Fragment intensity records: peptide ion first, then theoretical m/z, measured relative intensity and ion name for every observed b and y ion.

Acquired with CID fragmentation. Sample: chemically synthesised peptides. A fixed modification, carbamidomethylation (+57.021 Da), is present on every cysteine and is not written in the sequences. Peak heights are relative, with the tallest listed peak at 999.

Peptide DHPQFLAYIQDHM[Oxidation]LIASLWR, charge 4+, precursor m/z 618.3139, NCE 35
(175.12,3) (y1) | (181.10,3) (y2^2) |
(253.09,9) (b2) | (281.16,14) (y4^2) |
(313.14,23) (b5^2) | (316.68,21) (y5^2) |
(350.15,3) (b3) | (361.20,180) (y2) |
(369.68,48) (b6^2) | (373.22,37) (y6^2) |
(381.54,2) (y9^3) | (405.20,90) (b7^2) |
(474.28,100) (y3) | (478.20,36) (b4) |
(486.73,69) (b8^2) | (489.23,33) (b12^3) |
(500.27,17) (y12^3) | (503.28,49) (y8^2) |
(538.25,120) (b13^3) | (543.27,681) (b9^2) |
(554.62,345) (y13^3) | (561.31,340) (y4) |
(571.81,64) (y9^2) | (575.94,276) (b14^3) |
(578.30,27) (y14^3) | (607.30,124) (b10^2) |
(625.27,77) (b5) | (629.32,59) (y10^2) |
(632.35,642) (y5) | (637.31,163) (b16^3) |
(664.82,16) (b11^2) | (666.32,70) (b17^3) |
(693.35,116) (y11^2) | (733.35,51) (b12^2) |
(738.36,52) (b6) | (745.44,44) (y6) |
(749.90,174) (y12^2) | (766.05,36) (b19^3) |
(785.74,20) (y19^3) | (806.86,223) (b13^2) |
(809.39,114) (b7) | (831.43,194) (y13^2) |
(858.52,39) (y7) | (863.41,999) (b14^2) |
(866.95,130) (y14^2) | (919.95,250) (b15^2) |
(923.49,7) (y15^2) | (955.47,70) (b16^2) |
(972.46,68) (b8) | (997.02,5) (y16^2) |
(998.98,26) (b17^2) | (1005.55,10) (y8) |
(1055.52,6) (b18^2) | (1085.54,5) (b9) |
(1142.61,2) (y9) | (1213.60,1) (b10) |
(1328.63,2) (b11)

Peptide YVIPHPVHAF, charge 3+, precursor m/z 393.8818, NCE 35
(166.09,115) (y1) | (237.12,52) (y2) |
(237.13,52) (y4^2) | (263.14,250) (b2) |
(285.66,121) (y5^2) | (305.67,61) (b5^2) |
(354.18,541) (y6^2) | (354.20,541) (b6^2) |
(374.18,9) (y3) | (376.22,135) (b3) |
(402.71,343) (y7^2) | (459.25,999) (y8^2) |
(472.26,76) (b8^2) | (473.25,22) (y4) |
(473.28,22) (b4) | (507.78,64) (b9^2) |
(508.79,355) (y9^2) | (570.30,311) (y5) |
(610.33,23) (b5) | (707.36,24) (y6) |
(707.39,24) (b6) | (804.42,28) (y7) |
(806.46,3) (b7)

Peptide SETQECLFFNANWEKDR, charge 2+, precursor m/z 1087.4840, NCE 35
(318.13,10) (b3) | (418.24,119) (y3) |
(446.19,10) (b4) | (516.75,5) (y8^2) |
(547.28,125) (y4) | (575.23,65) (b5) |
(590.28,12) (y9^2) | (663.81,6) (y10^2) |
(720.36,24) (y11^2) | (733.36,166) (y5) |
(735.26,29) (b6) | (800.37,175) (y12^2) |
(847.41,360) (y6) | (848.35,168) (b7) |
(864.89,114) (y13^2) | (918.44,349) (y7) |
(928.92,65) (y14^2) | (942.91,35) (b15^2) |
(979.45,702) (y15^2) | (995.41,143) (b8) |
(1000.43,8) (b16^2) | (1032.49,731) (y8) |
(1043.97,172) (y16^2) | (1142.48,52) (b9) |
(1179.55,999) (y9) | (1256.53,23) (b10) |
(1326.62,979) (y10) | (1327.56,472) (b11) |
(1439.71,340) (y11) | (1441.61,41) (b12) |
(1599.74,275) (y12) | (1627.68,46) (b13) |
(1728.78,129) (y13) | (1756.73,19) (b14) |
(1856.84,13) (y14) | (1884.82,10) (b15) |
(1957.89,3) (y15)

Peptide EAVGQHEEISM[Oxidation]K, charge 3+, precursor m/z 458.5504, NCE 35
(147.11,1) (y1) | (191.09,1) (y3^2) |
(201.09,3) (b2) | (247.64,5) (y4^2) |
(294.15,2) (y2) | (300.16,1) (b3) |
(312.16,1) (y5^2) | (357.18,1) (b4) |
(376.17,1) (b7^2) | (376.68,3) (y6^2) |
(381.18,24) (y3) | (440.69,5) (b8^2) |
(445.21,144) (y7^2) | (485.24,1) (b5) |
(494.26,26) (y4) | (497.24,1) (b9^2) |
(509.24,62) (y8^2) | (537.75,999) (y9^2) |
(540.75,1) (b10^2) | (587.28,38) (y10^2) |
(614.27,2) (b11^2) | (622.29,3) (b6) |
(622.80,1) (y11^2) | (623.31,8) (y5) |
(752.35,2) (y6) | (880.38,1) (b8) |
(889.41,1) (y7) | (993.46,1) (b9)

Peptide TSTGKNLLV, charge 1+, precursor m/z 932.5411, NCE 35
(290.13,1) (b3) | (344.25,1) (y3) |
(347.16,5) (b4) | (458.30,1) (y4) |
(475.25,70) (b5) | (586.39,22) (y5) |
(589.29,82) (b6) | (643.41,49) (y6) |
(702.38,342) (b7) | (744.46,81) (y7) |
(815.46,999) (b8) | (831.49,5) (y8)

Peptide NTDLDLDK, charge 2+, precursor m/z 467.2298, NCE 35
(147.11,18) (y1) | (216.10,313) (b2) |
(262.14,31) (y2) | (302.17,1) (y5^2) |
(331.12,46) (b3) | (359.68,2) (y6^2) |
(375.22,50) (y3) | (410.21,112) (y7^2) |
(444.21,31) (b4) | (490.25,96) (y4) |
(559.24,29) (b5) | (603.33,168) (y5) |
(672.32,16) (b6) | (718.36,999) (y6) |
(787.35,59) (b7) | (819.41,59) (y7)

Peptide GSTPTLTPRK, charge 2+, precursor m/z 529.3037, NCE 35
(246.11,4) (b3) | (303.21,4) (y2) |
(343.16,3) (b4) | (358.23,16) (y6^2) |
(400.27,98) (y3) | (406.75,999) (y7^2) |
(444.21,3) (b5) | (457.28,188) (y8^2) |
(500.79,6) (y9^2) | (501.31,153) (y4) |
(557.29,7) (b6) | (614.40,75) (y5) |
(658.34,8) (b7) | (715.45,51) (y6) |
(755.39,1) (b8) | (812.50,236) (y7) |
(911.49,13) (b9) | (913.55,4) (y8)

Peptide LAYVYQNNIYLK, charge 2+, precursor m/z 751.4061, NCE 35
(260.20,102) (y2) | (348.19,232) (b3) |
(423.26,416) (y3) | (447.26,213) (b4) |
(528.28,73) (y8^2) | (536.34,69) (y4) |
(610.32,164) (b5) | (650.39,131) (y5) |
(659.35,530) (y10^2) | (694.86,29) (y11^2) |
(738.38,159) (b6) | (764.43,342) (y6) |
(852.43,26) (b7) | (892.49,365) (y7) |
(966.47,35) (b8) | (1055.55,999) (y8) |
(1079.55,324) (b9) | (1154.62,240) (y9) |
(1242.62,180) (b10) | (1317.68,50) (y10) |
(1355.70,159) (b11) | (1388.72,1) (y11)